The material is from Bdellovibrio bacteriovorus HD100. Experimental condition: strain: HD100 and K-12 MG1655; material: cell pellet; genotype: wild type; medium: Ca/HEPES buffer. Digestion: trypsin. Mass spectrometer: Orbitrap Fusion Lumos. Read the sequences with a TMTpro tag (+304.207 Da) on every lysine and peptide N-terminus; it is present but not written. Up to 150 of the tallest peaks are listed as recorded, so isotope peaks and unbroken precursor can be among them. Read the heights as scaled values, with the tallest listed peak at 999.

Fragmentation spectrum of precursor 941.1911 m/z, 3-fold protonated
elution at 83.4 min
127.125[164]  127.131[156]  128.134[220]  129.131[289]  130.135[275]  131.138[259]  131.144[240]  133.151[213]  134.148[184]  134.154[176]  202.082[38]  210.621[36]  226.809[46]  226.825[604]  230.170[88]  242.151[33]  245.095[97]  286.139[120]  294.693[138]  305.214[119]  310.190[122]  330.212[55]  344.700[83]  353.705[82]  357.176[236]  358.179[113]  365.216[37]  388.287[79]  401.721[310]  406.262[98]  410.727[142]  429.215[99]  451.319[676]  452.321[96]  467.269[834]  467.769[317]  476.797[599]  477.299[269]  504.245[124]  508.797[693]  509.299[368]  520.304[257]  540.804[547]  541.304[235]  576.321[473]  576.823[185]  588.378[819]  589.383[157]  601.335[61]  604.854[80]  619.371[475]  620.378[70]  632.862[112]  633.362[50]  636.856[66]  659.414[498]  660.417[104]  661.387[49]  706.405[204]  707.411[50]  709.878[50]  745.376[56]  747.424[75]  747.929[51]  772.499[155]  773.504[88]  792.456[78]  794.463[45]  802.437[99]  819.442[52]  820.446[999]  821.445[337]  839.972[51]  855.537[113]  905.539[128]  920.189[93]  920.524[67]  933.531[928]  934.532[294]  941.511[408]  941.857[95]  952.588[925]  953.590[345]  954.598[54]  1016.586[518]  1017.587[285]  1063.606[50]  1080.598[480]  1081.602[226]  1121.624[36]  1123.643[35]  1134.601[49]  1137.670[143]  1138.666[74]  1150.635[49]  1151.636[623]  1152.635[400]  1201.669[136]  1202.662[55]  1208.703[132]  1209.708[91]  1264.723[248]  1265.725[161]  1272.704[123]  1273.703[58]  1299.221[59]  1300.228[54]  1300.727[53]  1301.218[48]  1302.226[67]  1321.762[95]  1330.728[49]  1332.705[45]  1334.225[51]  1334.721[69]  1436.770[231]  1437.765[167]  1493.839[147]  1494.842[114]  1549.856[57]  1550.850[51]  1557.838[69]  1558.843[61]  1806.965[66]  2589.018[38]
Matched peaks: 451.32 is y1; 588.38 is y2; 294.69 is y2++; 659.41 is y3; 330.21 is y3++; 772.50 is y4; 1016.59 is y6; 508.80 is y6++; 1201.67 is y8; 601.34 is y8++; 1272.70 is y9; 636.86 is y9++; 1557.84 is y12; 406.26 is b1; 520.30 is b2; 619.37 is b3; 706.41 is b4; 820.45 is b5; 933.53 is b6; 1080.60 is b7; 1151.64 is b8; 1264.72 is b9; 1436.77 is b11; 1549.86 is b12; 855.54 is y5-CH4SO; 952.59 is y6-CH4SO; 476.80 is y6-CH4SO++; 1137.67 is y8-CH4SO; 1208.70 is y9-CH4SO; 604.85 is y9-CH4SO++; 1493.84 is y12-CH4SO; 802.44 is b5-H2O; 1134.60 is b8-NH3; 792.46 is a5; 905.54 is a6; 1123.64 is a8; 202.08 is internal SN; 242.15 is internal AIG; 245.10 is internal PM[+15.9949]; 286.14 is internal IGD; 357.18 is internal AIGD; 358.18 is internal PM[+15.9949]L; 429.22 is internal PM[+15.9949]LA; 305.21 is intact tag; 127.13 is tag reporter; 127.13 is tag reporter; 128.13 is tag reporter; 129.13 is tag reporter; 130.14 is tag reporter; 131.14 is tag reporter; 131.14 is tag reporter; 133.15 is tag reporter; 134.15 is tag reporter; 134.15 is tag reporter; 452.32 is y1 M+1; 477.30 is y6-CH4SO++ M+1; 509.30 is y6++ M+1; 589.38 is y2 M+1; 620.38 is b3 M+1; 660.42 is y3 M+1; 707.41 is b4 M+1; 773.50 is y4 M+1; 821.45 is b5 M+1; 934.53 is b6 M+1; 953.59 is y6-CH4SO M+1; 954.60 is y6-CH4SO M+2; 1017.59 is y6 M+1; 1081.60 is b7 M+1; 1138.67 is y8-CH4SO M+1; 1152.64 is b8 M+1; 1202.66 is y8 M+1; 1209.71 is y9-CH4SO M+1; 1265.73 is b9 M+1; 1273.70 is y9 M+1; 1437.77 is b11 M+1; 1494.84 is y12-CH4SO M+1; 1550.85 is b12 M+1; 1558.84 is y12 M+1
Peptide: TNVSNIFAIGDIAGQPM[+15.9949]LAHK
Match probability: 99%
PTMs: oxidation on M17
Formula: C113[13C]14H207N29[15N]4O36S
Monoisotopic mass: 2820.5453 Da
Bond coverage: 17 of 20
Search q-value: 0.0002
Taxon: Bdellovibrio bacteriovorus
Order not fixed by the main ion series: G10-D11, G14-Q15, P16-M17